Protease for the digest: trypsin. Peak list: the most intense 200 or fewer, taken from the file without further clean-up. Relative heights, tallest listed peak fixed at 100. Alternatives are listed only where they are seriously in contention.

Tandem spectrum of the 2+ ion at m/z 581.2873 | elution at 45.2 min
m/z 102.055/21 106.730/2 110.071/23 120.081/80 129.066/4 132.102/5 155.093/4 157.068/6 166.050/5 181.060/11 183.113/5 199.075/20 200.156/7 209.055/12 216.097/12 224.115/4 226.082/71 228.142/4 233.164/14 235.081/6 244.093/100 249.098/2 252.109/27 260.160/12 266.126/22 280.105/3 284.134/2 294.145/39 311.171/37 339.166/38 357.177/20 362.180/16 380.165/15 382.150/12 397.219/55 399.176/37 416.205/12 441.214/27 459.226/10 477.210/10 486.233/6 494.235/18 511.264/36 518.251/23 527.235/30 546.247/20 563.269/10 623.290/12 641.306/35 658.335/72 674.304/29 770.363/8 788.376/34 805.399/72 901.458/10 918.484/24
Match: ENLFFNHQL 99%
Molecular formula: C54H76N14O15 | Explained intensity: 71% | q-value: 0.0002 | Neutral mass: 1160.560 Da | Specificity: one end was not made by the enzyme | Order not fixed by the main ion series: E1-N2
Peak labels:
a1 102.055
immonium H 110.071
immonium F 120.081
y1 132.102
a2 216.097
int. NH-CO 224.115
b2-H2O 226.082
b2 244.093
int. NH 252.109
y2 260.160
int. HQ 266.126
b3-H2O 339.166
b3 357.177
y3 397.219
int. FNH 399.176
b4-H2O 486.233
y4-NH3 494.235
y4 511.264
int. FNHQ 527.235
int. FFNH 546.247
y5-NH3 641.306
y5 658.335
y6-NH3 788.376
y6 805.399
y7-NH3 901.458
y7 918.484